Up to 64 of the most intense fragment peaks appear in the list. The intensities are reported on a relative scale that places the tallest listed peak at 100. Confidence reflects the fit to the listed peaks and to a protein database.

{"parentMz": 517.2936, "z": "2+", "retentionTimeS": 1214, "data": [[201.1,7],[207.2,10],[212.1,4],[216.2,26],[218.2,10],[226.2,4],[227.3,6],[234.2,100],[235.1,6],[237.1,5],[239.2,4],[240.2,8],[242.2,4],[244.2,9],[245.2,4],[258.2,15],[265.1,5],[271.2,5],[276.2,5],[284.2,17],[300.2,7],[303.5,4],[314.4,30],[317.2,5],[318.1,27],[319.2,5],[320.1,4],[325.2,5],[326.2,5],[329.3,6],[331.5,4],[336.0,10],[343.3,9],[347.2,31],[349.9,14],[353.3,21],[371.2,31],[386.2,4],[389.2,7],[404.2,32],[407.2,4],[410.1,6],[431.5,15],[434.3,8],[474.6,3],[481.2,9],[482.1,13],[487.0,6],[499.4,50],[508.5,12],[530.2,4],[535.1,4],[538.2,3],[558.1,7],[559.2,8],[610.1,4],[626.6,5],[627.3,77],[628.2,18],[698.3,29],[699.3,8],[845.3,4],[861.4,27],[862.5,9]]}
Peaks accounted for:
530.2,y4
627.3,y5 +P
314.4,y5++
698.3,y6 +A
349.9,y6++
861.4,y7 +Y
431.5,y7++
336.0,b3 +ATY
407.2,b4 +A
318.1,b3-H2O
389.2,b4-H2O
508.5,precursor-H2O++
628.2,y5 M+1
699.3,y6 M+1
862.5,y7 M+1
Possible peptides:
* ATYAPNIKR: almost certain
Modifications: none; Formula: C46H76N14O13; Theoretical neutral mass: 1032.5716 Da; Mass error: +1.0 ppm; Explained intensity: 34%; Backbone bonds with an ion: 4 of 8; Protein's organism: Bacillus subtilis

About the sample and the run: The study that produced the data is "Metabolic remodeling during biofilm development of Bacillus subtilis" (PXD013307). Biological source: Bacillus subtilis subsp. subtilis NCIB 3610 = ATCC 6051 = DSM 10. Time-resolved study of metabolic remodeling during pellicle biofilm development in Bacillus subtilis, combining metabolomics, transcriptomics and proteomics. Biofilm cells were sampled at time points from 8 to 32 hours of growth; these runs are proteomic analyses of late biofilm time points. Recorded for this sample: strain: NCIB 3610; material: pellicle biofilm cells; time: 32 h. Peptides were produced with trypsin as the protease. Fragmentation was carried out by HCD. Low-resolution MS/MS; allow 0.5 m/z on fragment masses.